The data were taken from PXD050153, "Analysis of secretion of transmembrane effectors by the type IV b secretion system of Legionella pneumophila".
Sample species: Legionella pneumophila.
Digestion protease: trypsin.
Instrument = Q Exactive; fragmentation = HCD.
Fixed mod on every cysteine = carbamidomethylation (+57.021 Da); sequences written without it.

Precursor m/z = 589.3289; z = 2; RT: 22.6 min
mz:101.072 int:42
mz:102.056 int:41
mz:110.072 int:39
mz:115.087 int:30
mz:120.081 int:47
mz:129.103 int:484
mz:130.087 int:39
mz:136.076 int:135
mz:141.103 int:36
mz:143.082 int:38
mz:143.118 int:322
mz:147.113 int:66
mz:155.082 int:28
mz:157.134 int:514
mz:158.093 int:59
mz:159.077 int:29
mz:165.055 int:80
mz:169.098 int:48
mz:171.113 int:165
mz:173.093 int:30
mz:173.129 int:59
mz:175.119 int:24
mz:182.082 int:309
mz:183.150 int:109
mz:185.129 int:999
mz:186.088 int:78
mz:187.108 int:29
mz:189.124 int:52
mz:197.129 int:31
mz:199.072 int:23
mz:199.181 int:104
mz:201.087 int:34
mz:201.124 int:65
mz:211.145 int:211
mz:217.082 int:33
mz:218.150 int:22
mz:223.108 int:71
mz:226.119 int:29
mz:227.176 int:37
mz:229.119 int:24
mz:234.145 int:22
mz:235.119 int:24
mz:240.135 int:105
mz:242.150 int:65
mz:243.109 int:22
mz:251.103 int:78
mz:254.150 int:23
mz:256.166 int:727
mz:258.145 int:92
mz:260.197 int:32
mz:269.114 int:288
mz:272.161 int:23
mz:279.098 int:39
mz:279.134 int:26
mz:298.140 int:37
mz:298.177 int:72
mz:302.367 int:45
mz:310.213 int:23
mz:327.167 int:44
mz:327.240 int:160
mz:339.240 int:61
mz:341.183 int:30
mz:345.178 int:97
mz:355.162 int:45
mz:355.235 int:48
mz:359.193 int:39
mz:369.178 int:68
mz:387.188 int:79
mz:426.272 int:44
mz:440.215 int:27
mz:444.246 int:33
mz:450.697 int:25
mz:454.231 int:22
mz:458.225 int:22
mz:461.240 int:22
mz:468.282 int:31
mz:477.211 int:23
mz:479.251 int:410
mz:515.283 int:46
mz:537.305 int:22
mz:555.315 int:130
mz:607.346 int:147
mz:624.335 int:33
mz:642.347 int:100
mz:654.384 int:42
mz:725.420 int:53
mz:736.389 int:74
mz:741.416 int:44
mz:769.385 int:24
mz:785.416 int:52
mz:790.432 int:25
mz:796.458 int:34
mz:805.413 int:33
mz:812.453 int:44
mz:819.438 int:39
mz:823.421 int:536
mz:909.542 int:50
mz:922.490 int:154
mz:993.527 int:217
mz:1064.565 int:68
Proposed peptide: LAAVSEKPISY [99%]
Modifications: none; Chemical formula: C54H88N12O17; Precursor error: +3.6 ppm; Intensity explained: 71%; Cleavages seen: 10 of 10; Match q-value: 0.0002; Specificity: one end was not made by the enzyme; Order not shown by the fragments: none
Peak identities: b2 185.129; b3 256.166; y7 823.421; a2 157.134; y4 479.251; internal AV-28 143.118; y1 182.082; y2 269.114; y9 993.527; internal PI 211.145; internal AV 171.113; a4 327.240; y8 922.490; y5 607.346; imm(Y) 136.076; internal PI-28 183.150; internal EK-18 240.135; internal SEK 345.178; internal EK 258.145; internal AVSE 387.188; y2-18 251.103; y6 736.389; internal PIS 298.177; y10 1064.565; internal AAV 242.150; internal IS 201.124; internal KPI 339.240; internal IS-28 173.129; b9 909.542; b4 355.235; internal VS-18 169.098; internal KPIS 426.272; internal SEK-18 327.167; imm(E) 102.056; internal AA 143.082; b8 796.458; y7-18 805.413; internal SE 217.082; internal VSEK 444.246; internal EKPI 468.282; internal AA-28 115.087; internal VS 187.108; internal SE-18 199.072; y4-18 461.240